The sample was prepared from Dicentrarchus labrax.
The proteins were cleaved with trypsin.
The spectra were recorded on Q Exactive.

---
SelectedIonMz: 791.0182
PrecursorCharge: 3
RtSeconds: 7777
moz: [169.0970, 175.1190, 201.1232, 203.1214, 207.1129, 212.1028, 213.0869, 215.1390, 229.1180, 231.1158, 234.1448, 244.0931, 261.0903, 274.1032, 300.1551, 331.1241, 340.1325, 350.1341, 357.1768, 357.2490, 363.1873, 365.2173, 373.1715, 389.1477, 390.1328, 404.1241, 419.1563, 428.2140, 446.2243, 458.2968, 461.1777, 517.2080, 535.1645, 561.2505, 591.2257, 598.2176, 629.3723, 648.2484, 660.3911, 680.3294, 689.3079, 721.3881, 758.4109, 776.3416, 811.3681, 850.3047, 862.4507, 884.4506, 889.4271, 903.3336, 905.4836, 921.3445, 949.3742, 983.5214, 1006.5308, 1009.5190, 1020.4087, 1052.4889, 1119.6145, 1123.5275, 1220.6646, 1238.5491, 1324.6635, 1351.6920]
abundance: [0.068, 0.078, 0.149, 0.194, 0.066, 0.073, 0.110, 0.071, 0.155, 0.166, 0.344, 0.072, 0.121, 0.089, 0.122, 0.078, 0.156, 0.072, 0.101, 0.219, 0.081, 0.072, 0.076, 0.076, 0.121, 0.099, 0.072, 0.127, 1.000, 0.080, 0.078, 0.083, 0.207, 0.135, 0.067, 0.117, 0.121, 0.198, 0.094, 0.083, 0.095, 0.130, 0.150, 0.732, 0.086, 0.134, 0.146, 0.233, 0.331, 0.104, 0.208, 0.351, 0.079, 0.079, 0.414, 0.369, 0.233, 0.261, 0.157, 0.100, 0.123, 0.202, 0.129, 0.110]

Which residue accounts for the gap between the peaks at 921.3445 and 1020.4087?
Measured gap 99.0642 versus residue mass 99.0684: a match to valine (V).

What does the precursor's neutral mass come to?
That works out to 2370.033 Da: (m/z − 1.00728) × 3.

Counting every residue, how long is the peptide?
Number of residues: 21.

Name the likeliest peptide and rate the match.
MC(cam)DQISDAVLDAYLSQDPDSK
Chance of being right: 0.99

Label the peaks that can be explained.
234.14: y2, 446.22: y4, 561.25: y5, 689.31: y6, 776.34: y7, 889.43: y8, 1052.49: y9, 1123.53: y10, 1238.55: y11, 535.16: b4, 648.25: b5, 850.30: b7, 921.34: b8, 1020.41: b9, 428.21: y4-H2O, 903.33: b8-H2O, 201.12: internal-IS, 213.09: internal-DP, 229.12: internal-LD, 244.09: internal-DQ, 274.10: internal-SDA, 300.16: internal-LDA, 331.12: internal-SQD, 350.13: internal-DAY, 357.18: internal-DQI, 373.17: internal-SDAV, 404.12: internal-C(cam)DQ, 517.21: internal-C(cam)DQI
Probably co-isolated: MQEAMTQEVSDIFSDTTTPIK, 3+, precursor 791.37. Ions: 357.25: y3, 389.15: b3, 458.30: y4, 591.23: b5, 660.39: y6, 862.45: y8, 949.37: b8, 1009.52: y9, 1324.66: y12